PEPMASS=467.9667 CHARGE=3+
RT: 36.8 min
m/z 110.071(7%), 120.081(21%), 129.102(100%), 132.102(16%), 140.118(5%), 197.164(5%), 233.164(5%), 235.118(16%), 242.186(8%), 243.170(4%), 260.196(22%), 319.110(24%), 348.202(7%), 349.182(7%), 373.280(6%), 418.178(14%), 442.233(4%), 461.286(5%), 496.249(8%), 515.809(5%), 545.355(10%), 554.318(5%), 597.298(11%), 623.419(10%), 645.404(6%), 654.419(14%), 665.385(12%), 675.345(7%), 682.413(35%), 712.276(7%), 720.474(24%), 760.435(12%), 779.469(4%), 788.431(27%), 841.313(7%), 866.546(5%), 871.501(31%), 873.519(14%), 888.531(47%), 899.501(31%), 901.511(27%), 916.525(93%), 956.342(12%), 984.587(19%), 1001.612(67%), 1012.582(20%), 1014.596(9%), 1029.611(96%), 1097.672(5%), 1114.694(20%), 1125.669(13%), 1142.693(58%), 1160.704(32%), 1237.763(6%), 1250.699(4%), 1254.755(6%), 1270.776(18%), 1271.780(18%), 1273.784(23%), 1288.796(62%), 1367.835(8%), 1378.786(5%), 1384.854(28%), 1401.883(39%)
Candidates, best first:
- KLFRHPHIIKL	99%
Modifications: none; Calculated monoisotopic mass: 1400.8769 Da; Mass error: +1.0 ppm; Explained intensity: 62%; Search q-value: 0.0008; Precursor neutral mass: 1400.878 Da; Stretches of unproven order: F3-R4
Ion assignments: 1029.611 (b8), 916.525 (b7), 1001.612 (a8), 1142.693 (b9), 888.531 (a7), 1401.883 (precursor), 682.413 (b5), 1160.704 (y9), 899.501 (b7-NH3), 720.474 (y6), 1273.784 (y10), 260.196 (y2), 120.081 (immonium F), 1114.694 (a9), 1012.582 (b8-NH3), 1271.780 (b10+i), 1270.776 (b10), 235.118 (internal HP), 132.102 (y1), 654.419 (a5), 1125.669 (b9-NH3), 665.385 (b5-NH3), 623.419 (y5), 545.355 (b4), 242.186 (b2), 110.071 (immonium H), 348.202 (internal PHI), 373.280 (y3), 554.318 (internal LFRH), 461.286 (internal PHII), 243.170 (y2-NH3), 779.469 (b6)

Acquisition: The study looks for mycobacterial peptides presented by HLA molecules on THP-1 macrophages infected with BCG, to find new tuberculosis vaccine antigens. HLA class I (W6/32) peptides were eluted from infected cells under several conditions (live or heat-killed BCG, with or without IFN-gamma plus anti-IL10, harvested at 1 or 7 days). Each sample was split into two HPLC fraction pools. Recorded for this sample: organism: Homo sapiens infected with Mycobacterium bovis BCG; strain: THP-1; material: macrophage-like cells (PMA-differentiated); treatment: infection with BCG-GFP; extract: HLA class I-bound peptides (W6/32 immunoprecipitation); fraction: pooled even HPLC fractions. Keep in mind that nobody digested this sample with a protease before measuring it. What were the spectra measured on? Orbitrap Fusion Lumos.